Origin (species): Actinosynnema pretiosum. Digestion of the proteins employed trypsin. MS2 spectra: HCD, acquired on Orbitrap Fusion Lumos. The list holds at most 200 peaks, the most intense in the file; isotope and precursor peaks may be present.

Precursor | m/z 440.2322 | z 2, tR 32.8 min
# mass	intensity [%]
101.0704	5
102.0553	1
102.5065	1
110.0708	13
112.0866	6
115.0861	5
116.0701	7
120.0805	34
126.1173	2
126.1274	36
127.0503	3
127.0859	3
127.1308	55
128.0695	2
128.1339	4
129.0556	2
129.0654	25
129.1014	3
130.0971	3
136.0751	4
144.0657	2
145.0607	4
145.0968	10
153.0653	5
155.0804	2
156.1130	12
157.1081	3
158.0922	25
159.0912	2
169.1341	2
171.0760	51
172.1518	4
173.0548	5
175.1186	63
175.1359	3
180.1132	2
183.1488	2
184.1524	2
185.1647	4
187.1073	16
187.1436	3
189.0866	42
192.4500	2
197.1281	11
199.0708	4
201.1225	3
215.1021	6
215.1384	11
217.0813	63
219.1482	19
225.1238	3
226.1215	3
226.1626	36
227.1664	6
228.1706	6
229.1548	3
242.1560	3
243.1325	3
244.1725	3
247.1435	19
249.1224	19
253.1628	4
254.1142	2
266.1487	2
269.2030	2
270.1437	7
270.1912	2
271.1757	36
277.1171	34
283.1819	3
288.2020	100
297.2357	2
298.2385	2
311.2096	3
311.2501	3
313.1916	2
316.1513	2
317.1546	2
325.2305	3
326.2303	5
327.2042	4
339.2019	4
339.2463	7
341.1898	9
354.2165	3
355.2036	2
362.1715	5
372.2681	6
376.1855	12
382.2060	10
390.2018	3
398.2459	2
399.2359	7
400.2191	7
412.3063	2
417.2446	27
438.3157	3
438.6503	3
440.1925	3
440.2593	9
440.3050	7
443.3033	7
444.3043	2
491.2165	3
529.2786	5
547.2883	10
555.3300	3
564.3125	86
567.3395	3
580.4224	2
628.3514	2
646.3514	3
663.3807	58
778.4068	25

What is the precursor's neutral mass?
Applying (m/z − 1.00728) × 2 yields 878.450 Da.

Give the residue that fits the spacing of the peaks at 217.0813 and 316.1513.
Here the gap is 99.0700, a match for valine (V) with its residue mass of 99.0684.

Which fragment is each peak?
immonium E (102.0553); immonium R-NH3 (112.0866); immonium F (120.0805); y1-H2O (157.1081); y1-NH3 (158.0922); y1 (175.1186); int(DV-CO) (187.1073); a2 (189.0866); b2-H2O (199.0708); int(DV) (215.1021); int(EL-CO) (215.1384); b2 (217.0813); int(VF-CO) (219.1482); int(EL-H2O) (225.1238); int(EL) (243.1325); int(VF) (247.1435); int(FE-CO) (249.1224); y2-H2O (270.1912); y2-NH3 (271.1757); int(FE) (277.1171); y2 (288.2020); b3 (316.1513); int(DVF) (362.1715); int(VFE) (376.1855); int(FEL) (390.2018); y3-H2O (399.2359); y3-NH3 (400.2191); y3 (417.2446); y4-NH3 (547.2883); y4 (564.3125); y5-NH3 (646.3514); y5 (663.3807); y6 (778.4068)

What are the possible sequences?
TDVFELR
Conf.: 99%